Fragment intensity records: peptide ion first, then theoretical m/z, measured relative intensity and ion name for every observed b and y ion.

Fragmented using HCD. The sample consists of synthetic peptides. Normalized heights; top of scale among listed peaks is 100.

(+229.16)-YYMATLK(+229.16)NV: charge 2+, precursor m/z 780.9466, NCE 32
393.234	100	b1
556.297	55	b2
589.387	44	y3
665.386	84	b7++
687.337	42	b3
702.471	24	y4
722.407	71	b8++
758.374	30	b4
803.519	36	y5
859.422	29	b5
874.556	45	y6
972.506	26	b6
1005.596	37	y7
1168.660	62	y8

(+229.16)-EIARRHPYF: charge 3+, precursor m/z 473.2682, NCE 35
166.086	40	y1
329.150	67	y2
350.221	33	b4++
359.213	53	b1
426.202	80	y3
428.272	100	b5++
472.297	20	b2
496.801	20	b6++
530.296	53	y8++
543.334	20	b3
545.328	7	b7++
563.261	13	y4
699.435	13	b4
719.362	13	y5

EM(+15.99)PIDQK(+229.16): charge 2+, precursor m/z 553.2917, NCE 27
277.085	19	b2
376.276	14	y1
415.253	100	y5++
487.222	2	b4
488.770	2	y6++
504.334	15	y2
619.361	31	y3
732.445	4	y4
829.498	45	y5

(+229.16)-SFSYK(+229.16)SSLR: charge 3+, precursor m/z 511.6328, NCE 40
175.119	100	y1
288.203	7	y2
317.202	23	b1
375.235	7	y3
410.266	4	y5++
462.267	15	y4
464.271	21	b2
491.798	6	y6++
535.314	13	y7++
536.316	40	b5++
551.303	37	b3
579.832	30	b6++
608.848	24	y8++
623.348	46	b7++
679.890	35	b8++
714.366	12	b4
819.525	3	y5
982.588	2	y6
1069.620	5	y7

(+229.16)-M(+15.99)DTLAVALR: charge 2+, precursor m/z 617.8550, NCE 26
175.119	100	y1
492.233	50	b2
743.477	100	y7
858.504	50	y8
947.507	50	b7

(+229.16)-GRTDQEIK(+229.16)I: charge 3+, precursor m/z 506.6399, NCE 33
330.187	100	b4++
394.217	4	b5++
458.738	12	b6++
489.360	19	y2
602.444	12	y3
659.367	4	b4
731.486	4	y4
859.545	27	y5

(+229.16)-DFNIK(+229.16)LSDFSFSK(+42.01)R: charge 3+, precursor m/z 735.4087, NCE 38
175.119	53	y1
345.197	36	b1
432.257	8	y3
492.266	14	b2
538.829	44	b5++
579.325	7	y4
595.371	22	b6++
606.308	31	b3
638.887	13	b7++
666.357	12	y5
696.400	100	b8++
719.393	17	b4
743.417	15	y10++
769.935	18	b9++
799.959	14	y11++
813.425	97	y6
856.980	9	y12++
886.985	17	b11++
928.452	11	y7
930.501	39	b12++
1015.484	34	y8
1128.568	20	y9

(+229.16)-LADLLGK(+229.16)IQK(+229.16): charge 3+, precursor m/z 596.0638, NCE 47
343.254	37	b1
376.276	36	y1
414.291	18	b2
487.842	2	y4++
504.334	31	y2
516.352	8	y5++
529.318	100	b3
572.895	6	y6++
585.387	11	b7++
617.418	21	y3
629.437	9	y7++
641.929	3	b8++
642.402	27	b4
686.950	3	y8++
705.958	2	b9++
722.469	6	y9++
755.486	14	b5
812.508	9	b6
1031.698	4	y5

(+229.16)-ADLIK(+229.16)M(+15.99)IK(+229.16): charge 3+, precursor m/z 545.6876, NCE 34
301.207	19	b1
376.276	33	y1
416.234	100	b2
489.360	14	y2
497.330	19	y4++
500.334	52	b5++
529.318	19	b3
553.872	19	y5++
573.852	19	b6++
610.414	81	y6++
630.393	10	b7++
642.402	14	b4
667.928	19	y7++

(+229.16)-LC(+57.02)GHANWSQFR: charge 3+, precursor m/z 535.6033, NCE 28
175.119	5	y1
322.187	4	y2
343.254	2	b1
349.186	100	b4++
362.182	1	y5++
384.705	34	b5++
441.726	51	b6++
450.246	8	y3
454.722	2	y7++
503.285	6	b2
523.252	4	y8++
534.766	9	b7++
537.278	39	y4
560.306	24	b3
578.282	4	b8++
631.778	1	y10++
642.311	5	b9++
697.365	10	b4
715.845	2	b10++
723.357	29	y5
768.402	2	b5
837.400	41	y6
882.445	3	b6
908.437	30	y7

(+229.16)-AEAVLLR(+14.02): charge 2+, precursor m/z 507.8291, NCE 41
189.135	94	y1
301.207	14	b1
302.219	5	y2
415.303	4	y3
430.250	28	b2
501.287	78	b3
514.371	3	y4
585.408	17	y5
600.355	100	b4
713.440	45	b5
714.451	20	y6
826.524	5	b6